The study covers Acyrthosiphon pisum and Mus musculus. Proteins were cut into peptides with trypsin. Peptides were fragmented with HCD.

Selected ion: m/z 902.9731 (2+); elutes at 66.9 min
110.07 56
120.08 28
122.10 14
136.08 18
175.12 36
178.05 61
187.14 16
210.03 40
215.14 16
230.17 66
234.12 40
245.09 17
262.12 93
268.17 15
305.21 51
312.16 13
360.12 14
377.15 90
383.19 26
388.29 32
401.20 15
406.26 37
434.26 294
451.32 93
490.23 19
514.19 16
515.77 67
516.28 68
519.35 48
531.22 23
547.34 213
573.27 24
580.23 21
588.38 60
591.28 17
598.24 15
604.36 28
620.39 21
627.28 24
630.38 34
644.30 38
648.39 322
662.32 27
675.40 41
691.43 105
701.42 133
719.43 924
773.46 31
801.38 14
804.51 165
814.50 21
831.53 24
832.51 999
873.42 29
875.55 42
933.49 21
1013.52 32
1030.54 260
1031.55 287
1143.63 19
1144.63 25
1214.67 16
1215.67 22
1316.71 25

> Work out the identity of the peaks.
y1 +K(+304.21) 451.32, y2 +H 588.38, y4 +AN 773.46, y5 +C(+57.02) 933.49, y6 +P 1030.54, y6^2 515.77, y7 +I 1143.63, y8 +A 1214.67, b2 +NF 262.12, b3 +D 377.15, b4 +L 490.23, b5 +T 591.28, b6 +A 662.32, y6-NH3 1013.52, b2-NH3 245.09, b3-NH3 360.12, b5-H2O 573.27, b6-H2O 644.30, a2 234.12, imm H 110.07, imm F 120.08, cleaved tag 305.21, y6^2 13C 516.28, y6 13C 1031.55, y7 13C 1144.63, y8 13C 1215.67

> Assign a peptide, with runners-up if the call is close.
NFDLTAIPC(+57.02)ANHK(+304.21)
Conf.: firm

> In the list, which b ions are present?
b2, b3, b4, b5 and b6.

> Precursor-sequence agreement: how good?
The m/z calculates to 902.9704, so the error is +3.0 ppm.

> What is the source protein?
Acetyl-CoA carboxylase 1 (Acaca, Q5SWU9, Mus musculus), residues 1387 to 1399.